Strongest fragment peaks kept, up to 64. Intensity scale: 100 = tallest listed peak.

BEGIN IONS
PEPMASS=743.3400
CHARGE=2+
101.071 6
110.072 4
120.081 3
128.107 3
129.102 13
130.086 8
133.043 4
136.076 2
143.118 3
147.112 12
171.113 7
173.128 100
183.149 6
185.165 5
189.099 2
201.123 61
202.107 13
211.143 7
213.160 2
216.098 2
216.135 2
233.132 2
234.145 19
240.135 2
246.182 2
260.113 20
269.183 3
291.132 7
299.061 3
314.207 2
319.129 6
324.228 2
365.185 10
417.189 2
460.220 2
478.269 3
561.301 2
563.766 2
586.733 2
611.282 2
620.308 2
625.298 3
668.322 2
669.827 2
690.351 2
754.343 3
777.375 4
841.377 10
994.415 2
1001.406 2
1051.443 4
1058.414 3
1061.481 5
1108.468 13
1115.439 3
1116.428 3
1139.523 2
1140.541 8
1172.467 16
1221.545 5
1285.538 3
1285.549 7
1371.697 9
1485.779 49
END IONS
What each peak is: y1+ +K 147.112, y2+ +S 234.145, y7+ 841.377, y8+ +C(cam) 1001.406, y9+ +G 1058.414, y10+ +G 1115.439, y11+ +G 1172.467, y11++ 586.733, y12+ +L 1285.549, b2+ +TV 201.123, b3+ +L 314.207, y1-H2O+ 129.102, y1-NH3+ 130.086, y2-H2O+ 216.135, y7-CH4SO+ 777.375, y11-CH4SO+ 1108.468, a2+ 173.128, int LG-CO 143.118, int LG 171.113, int VL-CO 185.165, int VL 213.160, imm(C(cam)) 133.043
Candidates:
* TVLGGGC(cam)AEM(ox)IM(ox)SK	0.99
Modified residues: carbamidomethylation on C7, oxidation on M10 and oxidation on M12; Elemental formula: C59H104N16O22S3; Calculated monoisotopic mass: 1484.6673 Da; Precursor mass error: -1.3 ppm; Intensity explained: 57%; Cleavages seen: 8 of 13; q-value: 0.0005; Protein match: CCT-beta (DASC09_006810, A0AAV5QFC1); Precursor neutral mass: 1484.665 Da; Order taken from the database: T1-V2, A8-M12

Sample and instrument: Species sampled: Saccharomycopsis capsularis. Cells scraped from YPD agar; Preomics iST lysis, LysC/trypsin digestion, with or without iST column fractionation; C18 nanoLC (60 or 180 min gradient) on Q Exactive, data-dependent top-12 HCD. Recorded for this sample: strain: CBS5638; material: cells; time: 3 days (vegetative growth); medium: YPD agar. Digestion: trypsin. The spectra were recorded on Q Exactive. Fragments with a clear isotope pattern were recalculated as singly charged ions.